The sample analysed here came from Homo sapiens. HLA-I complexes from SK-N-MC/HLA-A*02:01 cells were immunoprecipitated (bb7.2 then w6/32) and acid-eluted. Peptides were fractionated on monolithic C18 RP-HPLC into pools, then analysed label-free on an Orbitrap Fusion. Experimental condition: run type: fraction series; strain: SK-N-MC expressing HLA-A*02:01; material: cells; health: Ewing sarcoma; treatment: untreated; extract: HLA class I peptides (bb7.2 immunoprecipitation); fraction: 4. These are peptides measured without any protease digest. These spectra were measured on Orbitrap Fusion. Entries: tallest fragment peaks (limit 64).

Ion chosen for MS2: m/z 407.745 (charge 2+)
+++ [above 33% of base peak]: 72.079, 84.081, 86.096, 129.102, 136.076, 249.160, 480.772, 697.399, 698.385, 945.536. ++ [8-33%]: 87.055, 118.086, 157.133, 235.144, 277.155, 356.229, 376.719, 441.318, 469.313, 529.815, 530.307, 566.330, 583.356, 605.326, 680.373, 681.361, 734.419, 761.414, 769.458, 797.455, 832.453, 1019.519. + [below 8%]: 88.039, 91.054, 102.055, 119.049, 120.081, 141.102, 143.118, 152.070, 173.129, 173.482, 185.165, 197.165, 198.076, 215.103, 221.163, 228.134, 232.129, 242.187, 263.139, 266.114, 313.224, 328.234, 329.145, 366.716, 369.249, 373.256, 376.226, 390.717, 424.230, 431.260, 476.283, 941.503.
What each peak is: {"118.09": "y1", "232.13": "y2", "242.19": "b2", "356.23": "b4", "469.31": "b5", "583.36": "b6", "697.40": "b7", "215.10": "y2-NH3", "329.15": "y3-NH3", "566.33": "b6-NH3", "680.37": "b7-NH3", "328.23": "a4", "441.32": "a5", "228.13": "int(LGG)", "72.08": "immonium V", "84.08": "immonium K-NH3", "86.10": "immonium L/I", "87.06": "immonium N"}
Peptide candidates:
#1 KLGGINNV (probable, 90%)
#2 NLKLNNV (unlikely, 5%)
Another sequence also explains some of the peaks.
Formula: C35H63N11O11
Bond coverage: 5 of 7
Source protein: Protein argonaute-4 (AGO4, Q9HCK5)
Stretches of unproven order: K1-L2